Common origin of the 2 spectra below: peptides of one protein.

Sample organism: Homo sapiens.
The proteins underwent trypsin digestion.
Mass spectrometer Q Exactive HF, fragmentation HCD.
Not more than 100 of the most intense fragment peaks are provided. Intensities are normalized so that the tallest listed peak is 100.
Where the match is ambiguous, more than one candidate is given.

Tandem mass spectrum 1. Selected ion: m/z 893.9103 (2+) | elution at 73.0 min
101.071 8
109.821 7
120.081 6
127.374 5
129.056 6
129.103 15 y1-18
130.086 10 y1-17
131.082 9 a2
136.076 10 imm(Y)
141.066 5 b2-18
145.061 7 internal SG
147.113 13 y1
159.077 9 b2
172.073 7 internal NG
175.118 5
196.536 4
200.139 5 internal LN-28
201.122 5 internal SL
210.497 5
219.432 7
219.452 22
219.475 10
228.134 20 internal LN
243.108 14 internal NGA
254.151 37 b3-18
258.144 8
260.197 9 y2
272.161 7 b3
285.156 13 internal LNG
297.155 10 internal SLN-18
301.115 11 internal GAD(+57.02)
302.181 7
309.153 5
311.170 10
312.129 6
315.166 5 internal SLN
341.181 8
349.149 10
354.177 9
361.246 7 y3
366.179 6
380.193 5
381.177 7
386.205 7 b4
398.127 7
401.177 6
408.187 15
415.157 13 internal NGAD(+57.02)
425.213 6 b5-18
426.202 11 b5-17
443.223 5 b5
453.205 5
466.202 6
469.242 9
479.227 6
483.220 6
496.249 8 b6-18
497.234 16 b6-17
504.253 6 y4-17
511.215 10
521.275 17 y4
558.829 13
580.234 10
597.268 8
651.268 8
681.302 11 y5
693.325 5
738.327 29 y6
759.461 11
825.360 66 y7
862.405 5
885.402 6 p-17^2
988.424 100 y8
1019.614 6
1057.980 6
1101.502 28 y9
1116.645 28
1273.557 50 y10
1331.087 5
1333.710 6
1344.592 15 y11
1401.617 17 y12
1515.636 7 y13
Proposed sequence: ASLNGAD(+57.02)IYSGC(+57.02)C(+57.02)TLK
Estimated confidence: 0.90
Also possible: none found

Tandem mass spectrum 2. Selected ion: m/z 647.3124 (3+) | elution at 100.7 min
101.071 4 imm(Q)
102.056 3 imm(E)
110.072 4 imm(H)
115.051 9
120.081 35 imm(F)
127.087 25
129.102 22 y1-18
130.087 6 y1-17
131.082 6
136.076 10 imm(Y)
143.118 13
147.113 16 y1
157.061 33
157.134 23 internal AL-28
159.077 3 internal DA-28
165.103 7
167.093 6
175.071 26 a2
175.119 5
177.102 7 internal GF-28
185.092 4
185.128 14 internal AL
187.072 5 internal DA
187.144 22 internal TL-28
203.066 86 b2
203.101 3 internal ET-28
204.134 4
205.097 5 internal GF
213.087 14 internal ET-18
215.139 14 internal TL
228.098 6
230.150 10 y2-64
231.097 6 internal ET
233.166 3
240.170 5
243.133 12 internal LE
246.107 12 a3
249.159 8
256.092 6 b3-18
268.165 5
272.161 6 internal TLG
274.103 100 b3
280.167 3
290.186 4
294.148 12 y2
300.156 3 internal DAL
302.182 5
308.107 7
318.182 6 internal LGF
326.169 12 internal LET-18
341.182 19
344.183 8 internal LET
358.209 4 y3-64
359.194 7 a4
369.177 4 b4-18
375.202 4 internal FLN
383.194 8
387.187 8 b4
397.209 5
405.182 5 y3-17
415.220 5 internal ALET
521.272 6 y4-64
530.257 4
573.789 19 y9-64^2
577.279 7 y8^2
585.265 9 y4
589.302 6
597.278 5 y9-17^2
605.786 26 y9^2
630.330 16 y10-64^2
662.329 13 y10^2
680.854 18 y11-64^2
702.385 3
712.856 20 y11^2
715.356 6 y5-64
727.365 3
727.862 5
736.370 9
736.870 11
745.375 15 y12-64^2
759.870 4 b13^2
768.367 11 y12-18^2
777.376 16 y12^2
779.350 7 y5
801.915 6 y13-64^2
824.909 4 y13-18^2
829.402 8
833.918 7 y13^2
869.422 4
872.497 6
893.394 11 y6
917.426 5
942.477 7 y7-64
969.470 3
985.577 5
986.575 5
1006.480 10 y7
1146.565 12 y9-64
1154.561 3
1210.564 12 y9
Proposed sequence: SDALETLGFLNH(+57.02)YQM(+15.99)K
Estimated confidence: 0.90
Also possible: none found

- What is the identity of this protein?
  Heterogeneous nuclear ribonucleoprotein L (HNRNPL, P14866).

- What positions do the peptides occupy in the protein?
  ASLNGADIYSGCCTLK (249-264), SDALETLGFLNHYQMK (553-568).

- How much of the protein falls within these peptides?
  5% (32 of 589 residues).